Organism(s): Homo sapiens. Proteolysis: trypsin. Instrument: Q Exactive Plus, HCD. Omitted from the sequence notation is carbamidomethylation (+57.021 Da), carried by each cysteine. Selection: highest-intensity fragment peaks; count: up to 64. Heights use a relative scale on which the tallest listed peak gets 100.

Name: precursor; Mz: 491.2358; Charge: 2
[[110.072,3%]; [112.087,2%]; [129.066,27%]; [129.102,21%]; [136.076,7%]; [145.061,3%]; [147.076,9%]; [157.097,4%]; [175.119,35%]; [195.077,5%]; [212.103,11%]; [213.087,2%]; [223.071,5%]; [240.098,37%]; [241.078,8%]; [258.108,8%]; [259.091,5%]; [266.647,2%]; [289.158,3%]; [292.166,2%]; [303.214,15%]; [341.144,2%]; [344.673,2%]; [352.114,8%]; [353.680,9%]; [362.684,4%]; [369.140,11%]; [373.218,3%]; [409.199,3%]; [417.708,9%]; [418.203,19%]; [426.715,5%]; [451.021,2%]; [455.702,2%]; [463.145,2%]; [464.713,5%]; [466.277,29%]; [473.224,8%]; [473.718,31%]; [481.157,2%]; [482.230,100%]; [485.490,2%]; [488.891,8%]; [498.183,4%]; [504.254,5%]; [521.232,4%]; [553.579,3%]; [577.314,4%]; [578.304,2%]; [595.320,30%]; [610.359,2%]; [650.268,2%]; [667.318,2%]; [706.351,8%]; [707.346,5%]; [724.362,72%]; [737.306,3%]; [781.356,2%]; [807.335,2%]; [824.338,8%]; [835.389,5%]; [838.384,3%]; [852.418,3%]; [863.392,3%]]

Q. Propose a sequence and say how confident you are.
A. EQEEYKR [probable] / QEEEYKR [unlikely]
The evidence is split between these peptides.

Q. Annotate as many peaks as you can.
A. 112.087 [immonium R-17], 136.076 [immonium Y], 175.119 [y1], 240.098 [b2-18], 258.108 [b2], 259.091 [int(EE)], 289.158 [y4-18^2+], 292.166 [int(YK)], 303.214 [y2], 353.680 [y5-18^2+], 362.684 [y5^2+], 369.140 [b3-18], 417.708 [y6-18^2+], 418.203 [y6-17^2+], 426.715 [y6^2+], 466.277 [y3], 482.230 [precursor-18^2+], 498.183 [b4-18], 577.314 [y4-18], 595.320 [y4], 706.351 [y5-18], 724.362 [y5], 835.389 [y6-17], 852.418 [y6]

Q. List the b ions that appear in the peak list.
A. b2.

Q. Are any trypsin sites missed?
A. 1 found, after K6.

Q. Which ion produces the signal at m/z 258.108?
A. m/z 258.108 is assigned as b2, that is, the first 2 residues (EQ), charge 1+.

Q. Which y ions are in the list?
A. y1, y2, y3, y4, y5 and y6.